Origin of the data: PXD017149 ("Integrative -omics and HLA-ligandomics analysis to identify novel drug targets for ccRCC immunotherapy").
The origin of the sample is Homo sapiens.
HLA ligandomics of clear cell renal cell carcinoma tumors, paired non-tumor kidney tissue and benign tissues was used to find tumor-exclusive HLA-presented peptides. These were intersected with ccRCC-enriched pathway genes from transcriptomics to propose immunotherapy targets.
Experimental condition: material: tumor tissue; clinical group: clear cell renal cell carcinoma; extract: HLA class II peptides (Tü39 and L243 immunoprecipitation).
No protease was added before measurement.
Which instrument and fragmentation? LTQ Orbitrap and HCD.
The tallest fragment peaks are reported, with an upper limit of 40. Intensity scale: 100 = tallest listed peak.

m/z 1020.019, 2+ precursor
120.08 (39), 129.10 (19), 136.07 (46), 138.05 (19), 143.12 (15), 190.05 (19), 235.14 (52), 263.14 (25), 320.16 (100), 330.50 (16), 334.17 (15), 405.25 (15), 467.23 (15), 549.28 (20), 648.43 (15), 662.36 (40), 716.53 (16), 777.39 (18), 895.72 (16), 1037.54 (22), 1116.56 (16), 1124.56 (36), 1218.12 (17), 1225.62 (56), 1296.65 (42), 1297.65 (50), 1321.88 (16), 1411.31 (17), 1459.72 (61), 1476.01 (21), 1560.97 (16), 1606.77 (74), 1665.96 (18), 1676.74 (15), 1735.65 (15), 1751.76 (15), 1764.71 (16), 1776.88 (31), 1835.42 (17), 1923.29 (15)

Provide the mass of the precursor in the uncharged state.
A neutral mass of 2038.023 Da follows from (m/z − 1.00728) × 2.

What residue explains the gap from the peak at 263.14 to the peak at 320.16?
The match is glycine (G): gap 57.02, residue mass 57.02.

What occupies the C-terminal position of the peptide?
Proline [P].

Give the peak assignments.
549.28 is y4 | 662.36 is y5 | 777.39 is y6 | 1037.54 is y8 | 1124.56 is y9 | 1225.62 is y10 | 1296.65 is y11 | 1459.72 is y12 | 1606.77 is y13 | 1776.88 is y15 | 263.14 is b2 | 320.16 is b3 | 235.14 is a2 | 334.17 is internal YGI | 120.08 is immonium F | 136.07 is immonium Y | 1297.65 is y11 isotope

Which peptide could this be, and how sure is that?
VYGIFYATSFLDLYRNP (99%)

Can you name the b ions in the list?
b2 and b3.

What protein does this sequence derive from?
Sortilin-related receptor (SORL1, Q92673), residues 1869 to 1885.

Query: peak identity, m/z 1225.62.
The signal at m/z 1225.62 corresponds to y10, namely the last 10 residues (TSFLDLYRNP), charge 1+.